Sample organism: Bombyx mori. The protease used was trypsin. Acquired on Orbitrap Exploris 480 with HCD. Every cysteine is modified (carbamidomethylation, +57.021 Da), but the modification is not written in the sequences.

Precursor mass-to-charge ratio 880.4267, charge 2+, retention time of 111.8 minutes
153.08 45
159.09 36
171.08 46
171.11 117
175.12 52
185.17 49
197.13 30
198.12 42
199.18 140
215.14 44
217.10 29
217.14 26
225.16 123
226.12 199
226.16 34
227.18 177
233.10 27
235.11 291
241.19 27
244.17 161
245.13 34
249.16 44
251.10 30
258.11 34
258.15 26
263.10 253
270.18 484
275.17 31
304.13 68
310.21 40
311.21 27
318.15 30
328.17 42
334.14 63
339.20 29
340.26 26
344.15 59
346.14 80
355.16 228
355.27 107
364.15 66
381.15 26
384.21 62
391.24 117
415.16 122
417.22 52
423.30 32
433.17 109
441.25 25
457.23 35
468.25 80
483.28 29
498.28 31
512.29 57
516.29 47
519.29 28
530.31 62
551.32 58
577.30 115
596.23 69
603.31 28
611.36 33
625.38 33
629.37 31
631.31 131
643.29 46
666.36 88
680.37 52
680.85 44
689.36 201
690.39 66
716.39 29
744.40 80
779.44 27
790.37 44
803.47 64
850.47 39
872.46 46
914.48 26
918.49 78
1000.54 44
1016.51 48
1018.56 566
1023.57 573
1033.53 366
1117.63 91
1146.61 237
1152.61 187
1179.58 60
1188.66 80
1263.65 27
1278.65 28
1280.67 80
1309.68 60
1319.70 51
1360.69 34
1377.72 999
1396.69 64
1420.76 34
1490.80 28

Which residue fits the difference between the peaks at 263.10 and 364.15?
A gap of 101.05 fits threonine (T), residue mass 101.05.

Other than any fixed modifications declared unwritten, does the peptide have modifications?
Yes. To report: deamidation on N7.

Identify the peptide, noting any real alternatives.
DFTSYIN(+0.98)DIIGEFPK - 99%

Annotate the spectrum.
226.16: y2-H2O
235.11: a2
244.17: y2
263.10: b2
334.14: internal GEF
344.15: internal IN(+0.98)D
346.14: b3-H2O
364.15: b3
391.24: y3
433.17: b4-H2O
457.23: internal IN(+0.98)DI
577.30: y5
596.23: b5-H2O
690.39: y6
803.47: y7
918.49: y8
1033.53: y9
1146.61: y10
1309.68: y11

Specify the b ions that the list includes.
b2 and b3.